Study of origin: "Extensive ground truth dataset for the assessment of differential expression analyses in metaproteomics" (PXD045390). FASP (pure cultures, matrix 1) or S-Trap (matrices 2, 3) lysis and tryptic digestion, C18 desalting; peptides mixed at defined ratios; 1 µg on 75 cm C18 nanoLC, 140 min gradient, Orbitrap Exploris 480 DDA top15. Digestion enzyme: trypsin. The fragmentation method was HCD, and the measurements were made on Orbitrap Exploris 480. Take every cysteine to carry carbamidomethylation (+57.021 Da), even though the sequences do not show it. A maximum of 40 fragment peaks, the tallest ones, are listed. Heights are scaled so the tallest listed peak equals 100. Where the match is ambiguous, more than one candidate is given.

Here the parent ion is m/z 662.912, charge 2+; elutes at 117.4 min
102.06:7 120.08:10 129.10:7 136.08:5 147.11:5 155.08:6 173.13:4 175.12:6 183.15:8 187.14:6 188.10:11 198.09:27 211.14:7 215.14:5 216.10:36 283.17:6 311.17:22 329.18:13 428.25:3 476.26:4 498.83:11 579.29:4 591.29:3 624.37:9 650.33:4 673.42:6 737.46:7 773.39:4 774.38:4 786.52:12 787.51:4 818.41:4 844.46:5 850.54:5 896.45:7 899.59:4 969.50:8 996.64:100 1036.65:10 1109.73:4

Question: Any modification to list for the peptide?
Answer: The answer is no.

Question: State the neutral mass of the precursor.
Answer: A neutral mass of 1323.809 Da follows from (m/z − 1.00728) × 2.

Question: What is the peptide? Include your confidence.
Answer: NTIPILSNVLLK
Est. probability: 99%
Alternatives: -

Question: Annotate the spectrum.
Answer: 129.10 -> y1-H2O+, 147.11 -> y1+, 183.15 -> internal IP-CO, 187.14 -> internal TI-CO, 188.10 -> a2+, 198.09 -> b2-H2O+, 211.14 -> internal IP, 215.14 -> internal TI, 216.10 -> b2+, 311.17 -> b3-H2O+, 329.18 -> b3+, 428.25 -> internal ILSN, 498.83 -> y9++, 624.37 -> internal PILSNV, 673.42 -> y6+, 899.59 -> y8+, 996.64 -> y9+, 1109.73 -> y10+

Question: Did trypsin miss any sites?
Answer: Zero.